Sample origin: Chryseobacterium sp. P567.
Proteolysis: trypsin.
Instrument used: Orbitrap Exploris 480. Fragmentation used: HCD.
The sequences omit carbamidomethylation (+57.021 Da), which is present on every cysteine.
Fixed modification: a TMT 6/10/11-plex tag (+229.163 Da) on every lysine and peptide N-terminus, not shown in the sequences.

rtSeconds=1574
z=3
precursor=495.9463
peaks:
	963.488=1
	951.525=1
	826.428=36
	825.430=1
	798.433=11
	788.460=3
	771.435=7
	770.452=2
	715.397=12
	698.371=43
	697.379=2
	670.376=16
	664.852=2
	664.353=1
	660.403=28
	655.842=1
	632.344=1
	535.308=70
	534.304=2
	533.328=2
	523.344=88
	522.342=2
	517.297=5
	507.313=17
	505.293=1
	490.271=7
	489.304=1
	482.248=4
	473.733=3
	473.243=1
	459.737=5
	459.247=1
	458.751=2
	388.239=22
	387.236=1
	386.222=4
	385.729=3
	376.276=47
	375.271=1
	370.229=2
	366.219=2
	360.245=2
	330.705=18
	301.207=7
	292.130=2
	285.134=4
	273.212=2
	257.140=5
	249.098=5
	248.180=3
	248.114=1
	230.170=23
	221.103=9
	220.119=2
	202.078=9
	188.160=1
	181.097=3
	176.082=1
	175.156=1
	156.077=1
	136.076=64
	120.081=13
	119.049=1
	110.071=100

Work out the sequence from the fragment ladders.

Precursor (3+) at m/z 495.9463: neutral mass 1484.817 Da.

y series (read from the C-terminus; start 19.018, water plus a proton):
y1 376.276: +357.258 = K(+229.16)
y2 523.344: +147.068 = F
y3 660.403: +137.059 = H
y4 788.460: +128.057 = Q
y5 951.525: +163.065 = Y
Last y ion to MH+: 534.30 = an unresolved gap

Starting from a proton (1.007), the b series reads from the N-terminus:
b1 301.207: +300.200 = A with the terminal +229.16
b2 388.239: +87.032 = S
b3 535.308: +147.069 = F
b4 698.371: +163.063 = Y
b5 826.428: +128.057 = Q
b6 963.488: +137.060 = H
Between the last b ion and the whole peptide (MH+ - H2O): 504.33 = maybe F + K(+229.16); order not shown

The spectrum matches ASFYQHFK, whose calculated mass is 1484.818 Da.

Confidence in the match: very strong
Peak assignments:
- 376.28: y1
- 523.34: y2
- 660.40: y3
- 330.71: y3^2+
- 788.46: y4
- 951.53: y5
- 301.21: b1
- 388.24: b2
- 535.31: b3
- 698.37: b4
- 826.43: b5
- 963.49: b6
- 482.25: b6^2+
- 770.45: y4-H2O
- 771.44: y4-NH3
- 386.22: y4-NH3^2+
- 370.23: b2-H2O
- 517.30: b3-H2O
- 473.24: b6-H2O^2+
- 473.73: b6-NH3^2+
- 273.21: a1
- 360.25: a2
- 507.31: a3
- 670.38: a4
- 798.43: a5
- 490.27: prec-NH3^3+
- 257.14: int HF-CO
- 285.13: int HF
- 292.13: int YQ
- 110.07: Imm-H
- 120.08: Imm-F
- 136.08: Imm-Y
- 230.17: whole tag